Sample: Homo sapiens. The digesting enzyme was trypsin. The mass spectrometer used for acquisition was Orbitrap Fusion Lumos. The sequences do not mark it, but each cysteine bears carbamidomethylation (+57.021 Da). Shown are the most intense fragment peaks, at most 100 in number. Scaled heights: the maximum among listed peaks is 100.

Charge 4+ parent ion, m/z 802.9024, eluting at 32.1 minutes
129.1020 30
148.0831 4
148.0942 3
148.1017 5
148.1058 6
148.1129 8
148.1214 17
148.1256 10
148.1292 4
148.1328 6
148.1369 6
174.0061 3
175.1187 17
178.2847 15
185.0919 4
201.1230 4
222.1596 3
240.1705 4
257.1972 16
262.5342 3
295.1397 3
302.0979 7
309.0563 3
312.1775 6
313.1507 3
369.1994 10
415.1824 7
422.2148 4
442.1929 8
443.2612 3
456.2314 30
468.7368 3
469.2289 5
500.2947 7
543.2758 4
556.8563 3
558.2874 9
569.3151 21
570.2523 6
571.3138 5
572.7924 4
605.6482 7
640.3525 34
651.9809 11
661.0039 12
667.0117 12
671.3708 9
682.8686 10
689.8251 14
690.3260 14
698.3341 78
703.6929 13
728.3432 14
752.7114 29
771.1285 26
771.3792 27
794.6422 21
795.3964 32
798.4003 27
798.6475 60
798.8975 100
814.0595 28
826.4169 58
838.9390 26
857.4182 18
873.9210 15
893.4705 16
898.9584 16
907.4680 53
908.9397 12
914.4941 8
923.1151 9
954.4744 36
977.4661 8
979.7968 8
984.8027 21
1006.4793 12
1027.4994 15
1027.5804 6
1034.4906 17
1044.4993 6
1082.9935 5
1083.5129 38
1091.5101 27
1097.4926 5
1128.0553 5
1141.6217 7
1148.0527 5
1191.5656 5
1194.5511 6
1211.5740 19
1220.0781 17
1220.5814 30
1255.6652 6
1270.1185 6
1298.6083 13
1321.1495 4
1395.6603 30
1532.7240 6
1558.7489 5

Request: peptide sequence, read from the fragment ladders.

The 4+ precursor at m/z 802.9024 corresponds to a neutral mass of 3207.580 Da.

We read the y series from the C-terminus, starting from water plus a proton (19.018):
y1 175.1187: +156.1009 = R
y2 312.1775: +137.0588 = H
y3 369.1994: +57.0219 = G
y4 456.2314: +87.0320 = S
y5 569.3151: +113.0837 = L/I
y6 640.3525: +71.0374 = A
y ion 826.4169: +186.0644 = a gap (could be W, or A + D, or E + G, in either order)
y ion 954.4744: +128.0575 = Q
y ion 1083.5129: +129.0385 = E
y ion 1211.5740: +128.0611 = Q
y ion 1298.6083: +87.0343 = S
y ion 1395.6603: +97.0520 = P
y ion 1532.7240: +137.0637 = H
What remains between the final y ion and the whole peptide (MH+)? 1675.86 = unidentified residues

b ions, from the N-terminus, starting at a proton (1.007):
b2 257.1972: +256.1899 = maybe K + K
b ion 443.2612: +186.0640 = a gap (could be W, or A + D, or E + G, in either order)
b ion 558.2874: +115.0262 = D
b ion 671.3708: +113.0834 = L/I
b ion 914.4941: +243.1233 = a gap (could be D + K, or R + S, in either order)
b ion 1027.5804: +113.0863 = L/I
b ion 1141.6217: +114.0413 = N
b ion 1255.6652: +114.0435 = maybe N, or G + G

Across the two ladders, b 1255.6652 to the complement of y 1532.7240: 421.21 = unidentified residues

What the steps support is <gap 256.1899><gap 186.0640>DL<gap 243.1233>LN<gap 114.0435><gap 421.21>HPSQEQ<gap 186.0644>ALSGHR; they leave the rest open. L stands for leucine or isoleucine, which have the same mass.

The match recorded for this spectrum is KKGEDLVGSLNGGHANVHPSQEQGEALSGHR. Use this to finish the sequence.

The gap of 256.1899 is KK, calculated 256.190.
The gap of 186.0640 is GE, calculated 186.064.
The gap of 243.1233 is VGS, calculated 243.122.
The gap of 114.0435 is GG, calculated 114.043.
The gap of 421.21 is HANV, calculated 421.207.
The gap of 186.0644 is GE, calculated 186.064.
The peptide's calculated mass is 3207.577 Da.

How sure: almost certain, 99%
Fragment annotation: [(175.1187, "y1"), (312.1775, "y2"), (369.1994, "y3"), (456.2314, "y4"), (569.3151, "y5"), (640.3525, "y6"), (826.4169, "y8"), (954.4744, "y9"), (1083.5129, "y10"), (1211.5740, "y11"), (1298.6083, "y12"), (1395.6603, "y13"), (698.3341, "y13^2"), (1532.7240, "y14"), (908.9397, "y17^2"), (977.4661, "y18^2"), (651.9809, "y18^3"), (1034.4906, "y20^2"), (1091.5101, "y21^2"), (1148.0527, "y22^2"), (1191.5656, "y23^2"), (1220.0781, "y24^2"), (984.8027, "y29^3"), (1027.4994, "y30^3"), (257.1972, "b2"), (129.1020, "b2^2"), (443.2612, "b4"), (558.2874, "b5"), (671.3708, "b6"), (914.4941, "b9"), (1027.5804, "b10"), (1141.6217, "b11"), (571.3138, "b11^2"), (1255.6652, "b13"), (838.9390, "b17^2"), (907.4680, "b18^2"), (1128.0553, "b22^2"), (468.7368, "y9-H2O^2"), (469.2289, "y9-NH3^2"), (1194.5511, "y11-NH3"), (689.8251, "y13-NH3^2"), (1082.9935, "y21-NH3^2"), (240.1705, "b2-NH3"), (898.9584, "b18-NH3^2"), (798.4003, "precursor-H2O^4"), (798.6475, "precursor-NH3^4"), (185.0919, "internal-PS"), (201.1230, "internal-SL"), (295.1397, "internal-PSQ-H2O"), (302.0979, "internal-GED"), (313.1507, "internal-PSQ"), (415.1824, "internal-GEDL"), (422.2148, "internal-HANV"), (442.1929, "internal-PSQE"), (570.2523, "internal-PSQEQ"), (690.3260, "y13-NH3^2+i"), (798.8975, "precursor-NH3^4+i"), (1220.5814, "y24^2+i")]